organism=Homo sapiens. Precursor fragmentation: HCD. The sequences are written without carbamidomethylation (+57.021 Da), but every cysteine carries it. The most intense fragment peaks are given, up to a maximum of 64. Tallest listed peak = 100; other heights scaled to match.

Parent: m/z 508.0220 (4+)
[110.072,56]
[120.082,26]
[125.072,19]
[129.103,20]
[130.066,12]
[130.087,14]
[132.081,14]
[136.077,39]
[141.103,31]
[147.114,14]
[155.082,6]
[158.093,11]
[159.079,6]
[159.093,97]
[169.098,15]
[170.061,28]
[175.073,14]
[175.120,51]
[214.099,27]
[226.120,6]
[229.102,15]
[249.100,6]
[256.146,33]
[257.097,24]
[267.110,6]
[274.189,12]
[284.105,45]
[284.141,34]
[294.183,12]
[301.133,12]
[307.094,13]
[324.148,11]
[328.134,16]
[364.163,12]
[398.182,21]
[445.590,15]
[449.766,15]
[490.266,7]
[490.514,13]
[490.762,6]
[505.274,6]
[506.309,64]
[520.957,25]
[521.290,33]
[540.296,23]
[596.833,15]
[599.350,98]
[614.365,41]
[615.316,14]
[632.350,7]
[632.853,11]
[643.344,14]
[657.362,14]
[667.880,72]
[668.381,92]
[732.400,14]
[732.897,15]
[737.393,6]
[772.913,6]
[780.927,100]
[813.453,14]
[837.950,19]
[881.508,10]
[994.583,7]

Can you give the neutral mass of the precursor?
That works out to 2028.059 Da: (m/z − 1.00728) × 4.

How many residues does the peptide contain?
Peptide length = 16 residues.

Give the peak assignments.
175.120 = y1+, 614.365 = y5+, 449.766 = y7++, 506.309 = y8++, 599.350 = y9++, 667.880 = y10++, 445.590 = y10+++, 732.400 = y11++, 780.927 = y12++, 520.957 = y12+++, 837.950 = y13++, 490.266 = y15++++, 169.098 = b2+, 158.093 = y1-NH3+, 881.508 = y7-NH3+, 994.583 = y8-NH3+, 141.103 = a2+, 226.120 = internal PQ, 249.100 = internal EH-H2O, 256.146 = internal PW-CO, 267.110 = internal EH, 284.141 = internal PW, 301.133 = internal WN, 324.148 = internal HW, 364.163 = internal PEH, 398.182 = internal PWN, 110.072 = immonium H, 159.093 = immonium W, 490.514 = y15++++ M+1, 490.762 = y15++++ M+2, 521.290 = y12+++ M+1, 668.381 = y10++ M+1, 732.897 = y11++ M+1

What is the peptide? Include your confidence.
APWNPEHWLQRPQLTR (very strong, 99%)